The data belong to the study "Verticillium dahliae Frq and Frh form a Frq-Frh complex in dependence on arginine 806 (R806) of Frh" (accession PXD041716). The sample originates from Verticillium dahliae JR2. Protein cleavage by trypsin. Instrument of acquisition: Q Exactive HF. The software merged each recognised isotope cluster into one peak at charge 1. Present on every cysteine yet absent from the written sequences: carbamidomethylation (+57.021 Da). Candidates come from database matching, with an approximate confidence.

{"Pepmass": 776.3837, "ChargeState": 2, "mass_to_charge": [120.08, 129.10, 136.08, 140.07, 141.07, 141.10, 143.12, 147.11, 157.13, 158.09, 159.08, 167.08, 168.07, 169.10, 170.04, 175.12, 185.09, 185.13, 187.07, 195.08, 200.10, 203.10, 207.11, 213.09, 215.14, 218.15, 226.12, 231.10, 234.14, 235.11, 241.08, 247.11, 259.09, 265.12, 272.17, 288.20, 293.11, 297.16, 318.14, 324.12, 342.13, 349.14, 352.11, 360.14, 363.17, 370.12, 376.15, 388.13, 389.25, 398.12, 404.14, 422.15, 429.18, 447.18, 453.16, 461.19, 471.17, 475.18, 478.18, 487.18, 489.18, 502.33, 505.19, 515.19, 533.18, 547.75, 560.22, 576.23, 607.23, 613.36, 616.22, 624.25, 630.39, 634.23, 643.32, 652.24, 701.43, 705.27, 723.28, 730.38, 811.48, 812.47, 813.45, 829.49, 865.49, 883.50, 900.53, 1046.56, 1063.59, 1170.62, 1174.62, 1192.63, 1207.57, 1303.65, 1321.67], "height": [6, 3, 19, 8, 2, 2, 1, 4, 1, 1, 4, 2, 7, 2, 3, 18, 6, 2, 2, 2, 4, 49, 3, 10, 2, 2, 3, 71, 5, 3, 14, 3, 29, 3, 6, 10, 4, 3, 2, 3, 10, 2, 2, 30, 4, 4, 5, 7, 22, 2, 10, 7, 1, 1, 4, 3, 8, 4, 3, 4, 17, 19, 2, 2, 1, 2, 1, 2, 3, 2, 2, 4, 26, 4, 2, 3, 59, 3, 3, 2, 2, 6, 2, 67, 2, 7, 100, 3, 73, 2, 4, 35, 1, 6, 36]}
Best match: TEEEYAQAQLTLR
Confidence: 0.99
Alternatives: none close
Formula: C66H106N18O25 | Precursor error: -3.1 ppm | Share of listed intensity explained: 86% | Bonds covered: 11 of 12 | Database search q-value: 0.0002 | Protein match: K Homology domain-containing protein (BJF96_g4430, A0A2J8E6H0) | Organism: Verticillium dahliae | Measured neutral mass: 1550.753 Da
Matched peaks: 900.53 y_8; 1063.59 y_9; 231.10 b_2; 829.49 y_7; 701.43 y_6; 203.10 a_2; 1321.67 y_11; 1192.63 y_10; 360.14 b_3; 259.09 int(EE); 630.39 y_5; 389.25 y_3; 502.33 y_4; 136.08 Imm-Y; 175.12 y_1; 489.18 b_4; 241.08 int(EE-18); 213.09 b_2-18; 342.13 b_3-18; 404.14 int(EEY-18); 288.20 y_2; 471.17 b_4-18; 422.15 int(EEY); 883.50 y_8-17; 388.13 int(EEE); 1303.65 y_11-18; 812.47 y_7-17; 200.10 int(AQ); 370.12 int(EEE-18); 293.11 int(EY); 634.23 b_5-18; 363.17 int(YAQ); 1174.62 y_10-18; 624.25 a_5; 265.12 int(EY-28); 235.11 int(YA); 1046.56 y_9-17; 207.11 int(YA-28); 461.19 a_4; 652.24 b_5; 705.27 b_6-18; 723.28 b_6; 811.48 y_7-18; 215.14 int(LT); 158.09 y_1-17